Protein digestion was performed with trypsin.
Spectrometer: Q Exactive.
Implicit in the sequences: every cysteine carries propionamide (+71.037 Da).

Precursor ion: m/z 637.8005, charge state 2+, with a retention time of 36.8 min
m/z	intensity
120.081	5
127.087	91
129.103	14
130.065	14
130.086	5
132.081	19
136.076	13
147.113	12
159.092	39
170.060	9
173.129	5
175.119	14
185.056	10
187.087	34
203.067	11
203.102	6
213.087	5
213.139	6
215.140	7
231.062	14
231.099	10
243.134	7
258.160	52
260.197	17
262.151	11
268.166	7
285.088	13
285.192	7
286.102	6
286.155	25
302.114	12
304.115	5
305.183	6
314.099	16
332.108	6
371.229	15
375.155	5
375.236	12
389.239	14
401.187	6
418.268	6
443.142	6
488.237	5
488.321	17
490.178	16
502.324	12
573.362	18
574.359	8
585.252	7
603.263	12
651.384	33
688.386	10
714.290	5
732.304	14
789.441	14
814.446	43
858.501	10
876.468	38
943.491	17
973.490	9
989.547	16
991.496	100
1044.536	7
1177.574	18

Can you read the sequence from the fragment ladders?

Precursor m/z 637.8005, charge 2+, neutral mass 1273.586 Da.

Beginning at water plus a proton (19.018), read the y ions from the C-terminus:
y1 175.119: +156.101 = R
y2 262.151: +87.032 = S
y3 375.236: +113.085 = L/I
y4 488.321: +113.085 = L/I
y5 651.384: +163.063 = Y
y6 814.446: +163.062 = Y
y7 943.491: +129.045 = E
y8 1044.536: +101.045 = T
Step from the last y ion to MH+: 230.06 = possibly D + D

The b series goes from the N-terminus, and its starting value is a proton (1.007):
b2 231.062: +230.055 = possibly D + D
b3 332.108: +101.046 = T

These steps get as far as [gap 230.055]TEYYLLSR, leaving the gaps open. Each L may be isoleucine.

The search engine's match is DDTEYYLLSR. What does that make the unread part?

DD weighs 230.054, for the gap of 230.055.
Total: 1273.583 Da calculated, 1273.586 Da from the precursor.

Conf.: 99%
Assigned peaks: Y immonium (136.076); y1 (175.119); a2 (203.067); b2 (231.062); y2 (262.151); a3 (304.115); b3-H2O (314.099); b3 (332.108); y3 (375.236); b4-H2O (443.142); y4 (488.321); y5 (651.384); y6 (814.446); y7 (943.491); y8 (1044.536)